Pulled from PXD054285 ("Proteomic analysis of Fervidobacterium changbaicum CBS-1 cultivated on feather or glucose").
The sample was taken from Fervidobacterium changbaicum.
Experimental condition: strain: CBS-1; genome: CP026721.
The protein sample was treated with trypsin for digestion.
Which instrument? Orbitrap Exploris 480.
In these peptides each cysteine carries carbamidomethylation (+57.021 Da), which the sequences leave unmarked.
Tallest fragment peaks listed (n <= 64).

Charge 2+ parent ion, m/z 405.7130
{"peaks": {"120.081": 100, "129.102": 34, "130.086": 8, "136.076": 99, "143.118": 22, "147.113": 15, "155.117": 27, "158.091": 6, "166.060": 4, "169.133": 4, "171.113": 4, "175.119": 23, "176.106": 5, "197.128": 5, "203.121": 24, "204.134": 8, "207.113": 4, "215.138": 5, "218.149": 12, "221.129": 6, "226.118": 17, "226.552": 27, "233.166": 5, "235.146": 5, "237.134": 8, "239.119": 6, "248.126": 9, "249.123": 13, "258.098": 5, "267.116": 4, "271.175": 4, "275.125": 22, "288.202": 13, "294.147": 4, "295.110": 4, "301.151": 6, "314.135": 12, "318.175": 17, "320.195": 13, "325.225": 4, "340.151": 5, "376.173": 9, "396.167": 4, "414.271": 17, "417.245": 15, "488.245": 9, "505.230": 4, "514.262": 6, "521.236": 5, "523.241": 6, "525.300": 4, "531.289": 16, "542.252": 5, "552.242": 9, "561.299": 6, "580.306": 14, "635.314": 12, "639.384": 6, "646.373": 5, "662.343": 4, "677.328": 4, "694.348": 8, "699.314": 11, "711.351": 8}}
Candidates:
* VMYVNGK [high]
PTMs: none
Molecular formula: C36H59N9O10S
Mass error: +1.1 ppm
Explained intensity: 32%
Cleavages seen: 6 of 6
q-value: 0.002
Source protein: Glyceraldehyde-3-phosphate dehydrogenase (gap, A0ABX5QUE6)
Specificity: one end was not made by the enzyme
Fragment annotation: 129.102 is y1-H2O | 130.086 is y1-NH3 | 136.076 is immonium Y | 147.113 is y1 | 203.121 is a2 | 204.134 is y2 | 301.151 is y3-NH3 | 318.175 is y3 | 376.173 is b3-H2O | 417.245 is y4 | 580.306 is y5 | 711.351 is y6